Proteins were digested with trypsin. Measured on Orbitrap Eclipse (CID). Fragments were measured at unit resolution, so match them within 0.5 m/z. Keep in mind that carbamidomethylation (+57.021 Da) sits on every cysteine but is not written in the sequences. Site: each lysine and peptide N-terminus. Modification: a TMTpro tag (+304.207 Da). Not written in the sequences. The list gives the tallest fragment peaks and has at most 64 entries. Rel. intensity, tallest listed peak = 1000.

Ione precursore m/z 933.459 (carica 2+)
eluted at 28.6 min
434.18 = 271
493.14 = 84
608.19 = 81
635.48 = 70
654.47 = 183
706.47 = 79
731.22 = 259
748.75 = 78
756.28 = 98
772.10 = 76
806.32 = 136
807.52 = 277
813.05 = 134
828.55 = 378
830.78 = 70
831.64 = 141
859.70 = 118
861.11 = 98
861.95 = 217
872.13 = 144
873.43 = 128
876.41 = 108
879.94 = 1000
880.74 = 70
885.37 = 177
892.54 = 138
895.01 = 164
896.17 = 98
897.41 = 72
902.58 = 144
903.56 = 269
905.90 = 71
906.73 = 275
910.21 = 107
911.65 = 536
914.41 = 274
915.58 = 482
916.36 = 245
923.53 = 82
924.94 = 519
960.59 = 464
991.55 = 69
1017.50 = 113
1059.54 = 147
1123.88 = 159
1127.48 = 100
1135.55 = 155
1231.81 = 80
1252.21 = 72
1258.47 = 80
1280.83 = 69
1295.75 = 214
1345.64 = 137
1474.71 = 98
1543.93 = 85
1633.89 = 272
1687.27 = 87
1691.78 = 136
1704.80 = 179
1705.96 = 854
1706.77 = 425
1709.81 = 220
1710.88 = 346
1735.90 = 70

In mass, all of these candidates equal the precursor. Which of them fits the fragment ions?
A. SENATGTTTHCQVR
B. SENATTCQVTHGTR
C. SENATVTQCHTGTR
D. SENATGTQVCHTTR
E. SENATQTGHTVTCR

SENATVTQCHTGTR, candidate C. In terms of matched b and y ions, the counts are 8 for A, 9 for B, 15 for C, 8 for D and 9 for E.

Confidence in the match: 99%
Assignments:
ion	m/z
y4	434.18
b3	635.48
b4	706.47
y6	731.22
b5	807.52
y7	859.70
b6	906.73
precursor-H2O^2	924.94
y8	960.59
y9	1059.54
b8	1135.55
y11	1231.81
b9	1295.75
y12	1345.64
y13	1474.71
b13	1691.78